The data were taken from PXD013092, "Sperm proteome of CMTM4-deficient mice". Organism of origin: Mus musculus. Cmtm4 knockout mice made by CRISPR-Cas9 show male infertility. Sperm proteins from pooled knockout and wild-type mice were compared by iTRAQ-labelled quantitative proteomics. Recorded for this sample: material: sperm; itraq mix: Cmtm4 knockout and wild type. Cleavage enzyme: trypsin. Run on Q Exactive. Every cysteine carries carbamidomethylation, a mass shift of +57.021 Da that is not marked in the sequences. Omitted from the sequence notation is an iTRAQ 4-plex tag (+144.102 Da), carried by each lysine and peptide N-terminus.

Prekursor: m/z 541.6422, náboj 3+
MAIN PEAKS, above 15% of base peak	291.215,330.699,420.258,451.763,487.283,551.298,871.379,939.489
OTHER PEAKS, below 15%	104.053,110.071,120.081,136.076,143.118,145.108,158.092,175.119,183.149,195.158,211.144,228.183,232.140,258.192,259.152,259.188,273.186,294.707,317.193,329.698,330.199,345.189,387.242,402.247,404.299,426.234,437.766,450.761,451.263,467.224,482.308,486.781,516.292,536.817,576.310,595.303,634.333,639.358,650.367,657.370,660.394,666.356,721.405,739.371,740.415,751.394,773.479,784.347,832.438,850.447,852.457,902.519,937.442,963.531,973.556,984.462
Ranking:
#1 KQDIEAVMEK - 0.99
PTMs: only the fixed ones | Formula: C62[13C]9H123N16[15N]3O21S | Calculated monoisotopic mass: 1621.9075 Da | Bond coverage: 8 of 9 | Protein match: Golgi-associated RAB2B interactor protein 3 (Garin3, Q5STT6)
Interpreted peaks: 291.215 y1, 420.258 y2, 551.298 y3, 650.367 y4, 721.405 y5, 850.447 y6, 963.531 y7, 273.186 b2^2+, 660.394 b3, 330.699 b3^2+, 773.479 b4, 387.242 b4^2+, 902.519 b5, 451.763 b5^2+, 973.556 b6, 487.283 b6^2+, 536.817 b7^2+, 402.247 y2-H2O, 832.438 y6-H2O, 595.303 y9-NH3^2+, 104.053 immonium M, 145.108 whole tag